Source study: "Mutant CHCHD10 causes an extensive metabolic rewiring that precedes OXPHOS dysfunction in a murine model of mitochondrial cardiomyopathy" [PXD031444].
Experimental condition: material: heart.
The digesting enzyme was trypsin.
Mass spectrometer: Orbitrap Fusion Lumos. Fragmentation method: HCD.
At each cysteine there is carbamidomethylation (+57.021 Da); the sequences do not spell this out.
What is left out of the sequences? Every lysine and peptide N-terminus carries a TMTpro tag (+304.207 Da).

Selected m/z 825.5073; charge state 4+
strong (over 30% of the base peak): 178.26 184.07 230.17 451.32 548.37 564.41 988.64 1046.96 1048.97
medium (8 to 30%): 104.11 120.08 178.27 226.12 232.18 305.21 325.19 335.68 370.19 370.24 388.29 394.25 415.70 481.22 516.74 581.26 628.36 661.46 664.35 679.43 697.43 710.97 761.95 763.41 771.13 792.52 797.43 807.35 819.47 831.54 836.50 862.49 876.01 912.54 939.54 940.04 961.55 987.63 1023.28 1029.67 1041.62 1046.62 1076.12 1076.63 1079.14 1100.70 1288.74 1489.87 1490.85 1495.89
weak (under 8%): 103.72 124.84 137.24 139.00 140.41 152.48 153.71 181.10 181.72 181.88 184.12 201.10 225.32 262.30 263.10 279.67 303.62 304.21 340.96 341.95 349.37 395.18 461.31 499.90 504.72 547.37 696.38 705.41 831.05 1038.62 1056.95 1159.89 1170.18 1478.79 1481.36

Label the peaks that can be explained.
intact tag = 305.21 | y1 = 451.32 | y2-NH3 = 547.37 | y2 = 564.41 | b3 = 664.35 | y3 = 679.43 | b7^2 = 697.43 | y7^2 = 710.97 | b8^2 = 761.95 | b4 = 763.41 | b12^3 = 771.13 | y4 = 792.52 | b9^2 = 819.47 | y9^2 = 831.54 | b14^3 = 836.50 | b5 = 862.49 | b10^2 = 876.01 | b16^3 = 912.54 | b11^2 = 940.04 | b6 = 961.55 | y6 = 988.64

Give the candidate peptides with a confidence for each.
TEEVVVKEDLQKPVLDLK (99%)

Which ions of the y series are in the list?
y1, y2, y3, y4, y6, y7 and y9.

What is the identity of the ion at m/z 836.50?
Identity of m/z 836.50: b14^3 - the first 14 residues (TEEVVVKEDLQKPV), charge 3+.